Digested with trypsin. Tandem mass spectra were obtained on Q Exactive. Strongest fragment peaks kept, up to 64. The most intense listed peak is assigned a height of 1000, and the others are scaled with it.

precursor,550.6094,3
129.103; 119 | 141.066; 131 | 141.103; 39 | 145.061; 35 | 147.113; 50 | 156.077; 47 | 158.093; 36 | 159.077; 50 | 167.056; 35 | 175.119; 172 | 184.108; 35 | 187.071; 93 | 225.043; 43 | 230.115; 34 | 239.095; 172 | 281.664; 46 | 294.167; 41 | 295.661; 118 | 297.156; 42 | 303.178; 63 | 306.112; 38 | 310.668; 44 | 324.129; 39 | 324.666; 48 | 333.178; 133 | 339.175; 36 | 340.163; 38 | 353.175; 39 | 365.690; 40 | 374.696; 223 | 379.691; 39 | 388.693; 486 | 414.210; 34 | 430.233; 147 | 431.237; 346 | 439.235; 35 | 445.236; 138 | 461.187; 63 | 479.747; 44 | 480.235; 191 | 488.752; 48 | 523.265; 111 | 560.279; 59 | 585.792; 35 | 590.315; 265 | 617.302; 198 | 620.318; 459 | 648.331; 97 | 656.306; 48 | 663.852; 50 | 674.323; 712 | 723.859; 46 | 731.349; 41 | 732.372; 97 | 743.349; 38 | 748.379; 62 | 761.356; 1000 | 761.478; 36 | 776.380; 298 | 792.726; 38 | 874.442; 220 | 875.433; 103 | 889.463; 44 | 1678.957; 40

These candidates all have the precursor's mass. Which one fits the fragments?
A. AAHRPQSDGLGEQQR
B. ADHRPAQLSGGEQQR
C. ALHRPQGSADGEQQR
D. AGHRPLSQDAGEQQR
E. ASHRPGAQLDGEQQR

Select B (ADHRPAQLSGGEQQR). b and y ion matches: 9 for A, 21 for B, 6 for C, 6 for D and 8 for E.

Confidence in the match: 0.99
Assigned peaks: 761.356 -> y(7), 674.323 -> y(6), 388.693 -> b(7) 2+, 431.237 -> y(3), 776.380 -> b(7), 874.442 -> y(8), 617.302 -> y(5), 480.235 -> b(4), 175.119 -> y(1), 445.236 -> b(8) 2+, 732.372 -> y(13) 2+, 648.331 -> b(6), 187.071 -> b(2), 303.178 -> y(2), 560.279 -> y(4), 663.852 -> y(12) 2+, 159.077 -> a(2), 324.666 -> b(6) 2+, 656.306 -> y(6)-H2O, 488.752 -> b(9) 2+, 723.859 -> y(13)-NH3 2+, 889.463 -> b(8), 479.747 -> b(9)-H2O 2+, 297.156 -> int PAQ, 294.167 -> int HR, 324.129 -> b(3), 379.691 -> b(7)-H2O 2+, 743.349 -> y(7)-H2O, 158.093 -> y(1)-NH3, 585.792 -> y(11) 2+, 145.061 -> int SG, 414.210 -> y(3)-NH3